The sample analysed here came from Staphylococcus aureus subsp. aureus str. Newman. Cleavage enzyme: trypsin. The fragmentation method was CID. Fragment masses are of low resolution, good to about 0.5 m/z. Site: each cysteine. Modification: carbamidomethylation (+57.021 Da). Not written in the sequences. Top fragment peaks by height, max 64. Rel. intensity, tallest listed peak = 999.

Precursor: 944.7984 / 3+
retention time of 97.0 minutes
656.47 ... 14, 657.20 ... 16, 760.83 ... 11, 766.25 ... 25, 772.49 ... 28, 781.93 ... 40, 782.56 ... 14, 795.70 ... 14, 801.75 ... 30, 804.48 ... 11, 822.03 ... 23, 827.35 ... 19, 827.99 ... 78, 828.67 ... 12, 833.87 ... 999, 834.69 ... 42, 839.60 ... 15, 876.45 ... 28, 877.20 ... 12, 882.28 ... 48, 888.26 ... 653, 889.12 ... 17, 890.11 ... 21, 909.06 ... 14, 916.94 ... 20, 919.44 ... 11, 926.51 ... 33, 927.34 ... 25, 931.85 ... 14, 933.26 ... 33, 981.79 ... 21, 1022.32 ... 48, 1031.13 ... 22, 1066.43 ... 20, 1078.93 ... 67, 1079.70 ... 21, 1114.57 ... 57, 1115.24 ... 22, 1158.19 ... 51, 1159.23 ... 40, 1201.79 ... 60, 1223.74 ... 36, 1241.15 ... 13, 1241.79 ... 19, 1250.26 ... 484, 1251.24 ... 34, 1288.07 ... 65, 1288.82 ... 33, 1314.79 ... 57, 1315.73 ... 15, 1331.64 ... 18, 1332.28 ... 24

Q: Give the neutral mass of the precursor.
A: Using (m/z − 1.00728) × 3, the mass is 2831.373 Da.

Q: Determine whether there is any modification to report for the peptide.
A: Yes. To report: a heavy SILAC label on R24 and a heavy SILAC label on R25.

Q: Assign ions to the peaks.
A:
781.93 y13++
1078.93 y18++
1114.57 y19++ +A
1158.19 y20++ +S
1201.79 y21++ +S
1250.26 y22++ +P
833.87 y22+++
888.26 y23+++ +Y

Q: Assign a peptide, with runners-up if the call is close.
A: GIYPSSANYTTDLHSLGQYVQEGR(+10.01)R(+10.01) (almost certain)

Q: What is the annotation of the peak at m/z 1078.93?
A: At m/z 1078.93: y18++, corresponding to the last 18 residues (NYTTDLHSLGQYVQEGRR), charge 2+.

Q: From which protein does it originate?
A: Glucose-6-phosphate isomerase (pgi, A6QFH3), residues 293 to 317.